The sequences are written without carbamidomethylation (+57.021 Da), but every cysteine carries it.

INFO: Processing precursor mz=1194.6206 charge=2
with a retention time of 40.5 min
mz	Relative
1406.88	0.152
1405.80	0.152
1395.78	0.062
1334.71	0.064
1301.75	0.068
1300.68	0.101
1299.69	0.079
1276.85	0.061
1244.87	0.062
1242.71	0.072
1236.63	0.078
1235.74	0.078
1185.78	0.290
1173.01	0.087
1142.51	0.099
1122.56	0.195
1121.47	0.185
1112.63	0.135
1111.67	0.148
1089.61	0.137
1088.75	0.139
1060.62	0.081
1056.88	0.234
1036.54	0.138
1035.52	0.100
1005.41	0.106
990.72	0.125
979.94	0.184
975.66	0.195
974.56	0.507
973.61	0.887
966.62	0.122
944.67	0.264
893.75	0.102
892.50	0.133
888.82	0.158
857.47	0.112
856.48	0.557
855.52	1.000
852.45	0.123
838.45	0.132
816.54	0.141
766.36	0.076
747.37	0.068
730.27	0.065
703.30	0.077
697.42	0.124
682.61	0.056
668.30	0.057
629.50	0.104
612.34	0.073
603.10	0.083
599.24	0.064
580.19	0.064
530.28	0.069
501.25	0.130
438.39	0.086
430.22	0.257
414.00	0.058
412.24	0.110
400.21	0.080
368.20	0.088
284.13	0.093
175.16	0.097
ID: ELVGQGLASVASGAFGGMPATGAIAR (prob. 0.90)
Modifications: none; Formula: C103H170N30O33S; Monoisotopic mass: 2387.2267 Da; Explained intensity: 30%; Bond coverage: 7 of 25; Residues the ladder does not order: E1-L7, A8-S9, V10-A11, G13-G16, G17-G22, A23-A25
Ion assignments: 175.16 is y1, 430.22 is y4, 944.67 is y10, 1276.85 is y14, 682.61 is y15^2, 697.42 is b7, 855.52 is b9, 412.24 is y4-H2O, 838.45 is b9-NH3, 1185.78 is precursor-H2O^2, 856.48 is b9+i

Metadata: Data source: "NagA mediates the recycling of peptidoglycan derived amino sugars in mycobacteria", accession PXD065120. The analysed material came from Mycolicibacterium smegmatis. Sample details: material: whole cells; medium: Middlebrook 7H9; time: mid-exponential phase (OD600 0.8); genotype: wild type. Proteolysis: trypsin. Spectrometer: Orbitrap Fusion. Fragment m/z values are accurate only to about 0.5.